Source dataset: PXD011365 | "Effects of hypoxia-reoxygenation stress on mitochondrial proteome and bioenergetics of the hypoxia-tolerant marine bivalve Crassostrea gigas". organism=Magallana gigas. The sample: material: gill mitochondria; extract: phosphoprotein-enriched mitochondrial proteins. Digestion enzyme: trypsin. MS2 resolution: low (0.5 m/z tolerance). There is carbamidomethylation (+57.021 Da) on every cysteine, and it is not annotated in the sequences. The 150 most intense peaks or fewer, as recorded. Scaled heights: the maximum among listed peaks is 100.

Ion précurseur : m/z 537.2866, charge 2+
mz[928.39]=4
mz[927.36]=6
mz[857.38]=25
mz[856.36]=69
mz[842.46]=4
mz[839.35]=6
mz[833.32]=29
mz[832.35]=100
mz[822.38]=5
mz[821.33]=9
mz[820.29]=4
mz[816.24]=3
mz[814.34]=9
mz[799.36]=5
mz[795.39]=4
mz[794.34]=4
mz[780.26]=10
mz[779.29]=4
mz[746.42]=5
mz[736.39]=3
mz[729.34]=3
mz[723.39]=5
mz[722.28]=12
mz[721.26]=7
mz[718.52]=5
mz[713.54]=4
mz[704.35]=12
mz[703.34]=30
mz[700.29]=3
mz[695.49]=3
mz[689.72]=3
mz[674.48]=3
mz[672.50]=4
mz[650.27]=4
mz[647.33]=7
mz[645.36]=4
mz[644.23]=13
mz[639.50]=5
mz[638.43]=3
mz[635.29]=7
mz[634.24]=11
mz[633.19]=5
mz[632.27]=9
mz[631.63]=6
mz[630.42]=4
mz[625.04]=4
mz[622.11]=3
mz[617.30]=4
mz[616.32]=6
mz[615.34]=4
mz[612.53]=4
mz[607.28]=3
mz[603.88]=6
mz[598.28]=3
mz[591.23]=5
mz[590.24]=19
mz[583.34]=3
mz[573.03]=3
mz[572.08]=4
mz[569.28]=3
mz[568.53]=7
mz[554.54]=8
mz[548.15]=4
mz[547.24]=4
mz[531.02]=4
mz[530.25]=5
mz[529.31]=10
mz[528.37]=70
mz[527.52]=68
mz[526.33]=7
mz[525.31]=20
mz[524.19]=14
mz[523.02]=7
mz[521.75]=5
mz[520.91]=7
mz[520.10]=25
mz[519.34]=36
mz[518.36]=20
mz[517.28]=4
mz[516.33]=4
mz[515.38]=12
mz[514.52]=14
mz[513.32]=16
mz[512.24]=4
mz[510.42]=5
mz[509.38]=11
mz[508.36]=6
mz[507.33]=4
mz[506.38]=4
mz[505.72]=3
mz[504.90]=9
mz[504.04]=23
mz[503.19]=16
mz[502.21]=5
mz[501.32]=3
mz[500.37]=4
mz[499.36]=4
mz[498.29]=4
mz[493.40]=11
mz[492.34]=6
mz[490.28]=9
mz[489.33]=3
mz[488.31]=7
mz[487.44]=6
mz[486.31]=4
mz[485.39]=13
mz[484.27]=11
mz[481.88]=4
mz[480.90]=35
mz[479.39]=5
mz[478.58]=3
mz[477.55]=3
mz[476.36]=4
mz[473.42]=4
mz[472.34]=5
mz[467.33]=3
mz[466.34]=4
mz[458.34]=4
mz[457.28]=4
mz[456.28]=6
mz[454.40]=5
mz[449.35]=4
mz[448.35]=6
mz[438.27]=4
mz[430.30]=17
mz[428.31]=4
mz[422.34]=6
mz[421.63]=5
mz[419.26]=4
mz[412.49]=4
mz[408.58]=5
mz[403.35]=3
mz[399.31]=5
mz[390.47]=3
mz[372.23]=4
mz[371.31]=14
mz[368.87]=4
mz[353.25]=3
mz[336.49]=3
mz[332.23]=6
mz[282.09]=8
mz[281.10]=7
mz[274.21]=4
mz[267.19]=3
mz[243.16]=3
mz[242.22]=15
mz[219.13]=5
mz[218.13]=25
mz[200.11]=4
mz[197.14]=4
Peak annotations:
218.13: y_2+ +AK
430.30: y_4+ +PD
590.24: y_5+ +C
703.34: y_6+ +L
832.35: y_7+ +E
480.90: y_8++ +K
242.22: b_2+ +LK
371.31: b_3+ +E
484.27: b_4+ +L
644.23: b_5+ +C
856.36: b_7+ +PD
927.36: b_8+ +A
814.34: y_7-H2O+
353.25: b_3-H2O+
839.35: b_7-NH3+
528.37: parent-H2O++
372.23: b_3+ M+1
591.23: y_5+ M+1
645.36: b_5+ M+1
704.35: y_6+ M+1
833.32: y_7+ M+1
857.38: b_7+ M+1
928.39: b_8+ M+1
Sequence: LKELCPDAK (confidence 99%)
PTMs: only the fixed ones
Explained intensity: 38%
Backbone bonds with an ion: 7 of 8
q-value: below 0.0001
Precursor neutral mass: 1072.559 Da
Order taken from the database: P6-D7